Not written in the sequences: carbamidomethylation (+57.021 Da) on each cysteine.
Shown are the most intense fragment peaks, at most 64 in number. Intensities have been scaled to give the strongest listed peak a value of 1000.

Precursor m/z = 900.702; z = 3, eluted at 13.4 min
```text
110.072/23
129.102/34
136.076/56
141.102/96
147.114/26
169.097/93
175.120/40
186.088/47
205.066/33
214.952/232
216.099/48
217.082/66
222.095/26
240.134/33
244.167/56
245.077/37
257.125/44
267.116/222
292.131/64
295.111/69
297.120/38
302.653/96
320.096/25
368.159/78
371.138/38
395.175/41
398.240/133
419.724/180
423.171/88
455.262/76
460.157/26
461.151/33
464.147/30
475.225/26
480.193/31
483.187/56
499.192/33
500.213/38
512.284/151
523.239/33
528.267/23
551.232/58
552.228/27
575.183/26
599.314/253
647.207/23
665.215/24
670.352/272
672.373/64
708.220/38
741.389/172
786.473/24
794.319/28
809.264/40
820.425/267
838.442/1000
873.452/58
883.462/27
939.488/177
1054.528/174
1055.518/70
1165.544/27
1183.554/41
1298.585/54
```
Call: MYQGAGADM(+15.99)EGSGMDEDTPAASGGPGPK
Confidence: fair
Could also be: MYQGAGADMEGSGM(+15.99)DEDTPAASGGPGPK [speculative]
The peaks do not settle the modification site.
From protein: Uncharacterized protein (LOC100843308, I1IHD0)
Position in protein: 616-643
Observed mass: 2699.084 Da
Peak assignments, taking the likeliest candidate: 129.102 (y1-H2O) | 136.076 (Imm-Y) | 141.102 (int. PA-CO) | 147.114 (y1) | 169.097 (int. PA) | 186.088 (int. QG) | 216.099 (int. ASG) | 217.082 (int. DT) | 240.134 (int. PAA) | 244.167 (y2) | 245.077 (int. DE) | 257.125 (int. QGA) | 267.116 (a2) | 292.131 (int. YQ) | 295.111 (b2) | 395.175 (a3) | 398.240 (y4) | 419.724 (y10++) | 423.171 (b3) | 455.262 (y5) | 461.151 (int. DEDT) | 480.193 (b4) | 512.284 (y6) | 551.232 (b5) | 599.314 (y7) | 670.352 (y8) | 741.389 (y9) | 794.319 (b8) | 820.425 (y10-H2O) | 838.442 (y10) | 939.488 (y11) | 1165.544 (y13-H2O) | 1183.554 (y13) | 1298.585 (y14)

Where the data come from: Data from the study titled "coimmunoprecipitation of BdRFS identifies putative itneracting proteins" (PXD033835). Taxon: Brachypodium distachyon. Experimental condition: material: leaf; health: healthy; extract: co-immunoprecipitation eluate, in-gel trypsin digest. The digestion used trypsin. Fragment spectra were generated by HCD and measured on Q Exactive HF.